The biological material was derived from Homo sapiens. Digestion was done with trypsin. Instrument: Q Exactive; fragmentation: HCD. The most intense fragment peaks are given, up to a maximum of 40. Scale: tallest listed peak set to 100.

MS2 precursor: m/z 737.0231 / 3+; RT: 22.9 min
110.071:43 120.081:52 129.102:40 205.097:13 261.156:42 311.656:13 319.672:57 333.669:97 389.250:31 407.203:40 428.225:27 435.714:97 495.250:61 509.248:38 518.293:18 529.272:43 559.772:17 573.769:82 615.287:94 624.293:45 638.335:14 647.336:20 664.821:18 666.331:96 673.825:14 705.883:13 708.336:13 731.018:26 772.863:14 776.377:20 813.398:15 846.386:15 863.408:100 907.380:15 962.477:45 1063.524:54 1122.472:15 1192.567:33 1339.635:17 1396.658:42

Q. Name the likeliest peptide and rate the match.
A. RAAETHFGFETVSEEEKGGK - 0.99

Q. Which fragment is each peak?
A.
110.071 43 Imm-H
120.081 52 Imm-F
129.102 40 y1-H2O
205.097 13 int. FG
261.156 42 y3
311.656 13 none
319.672 57 none
333.669 97 b6++
389.250 31 y4
407.203 40 b7++
428.225 27 b4
435.714 97 b8++
495.250 61 none
509.248 38 b9++
518.293 18 y5
529.272 43 b5
559.772 17 none
573.769 82 b10++
615.287 94 b11-H2O++
624.293 45 b11++
638.335 14 a6
647.336 20 y6
664.821 18 b12-H2O++
666.331 96 b6
673.825 14 b12++
705.883 13 none
708.336 13 b13-H2O++
731.018 26 prec-H2O+++
772.863 14 b14-H2O++
776.377 20 y7
813.398 15 b7
846.386 15 b15++
863.408 100 y8
907.380 15 none
962.477 45 y9
1063.524 54 y10
1122.472 15 none
1192.567 33 y11
1339.635 17 y12
1396.658 42 y13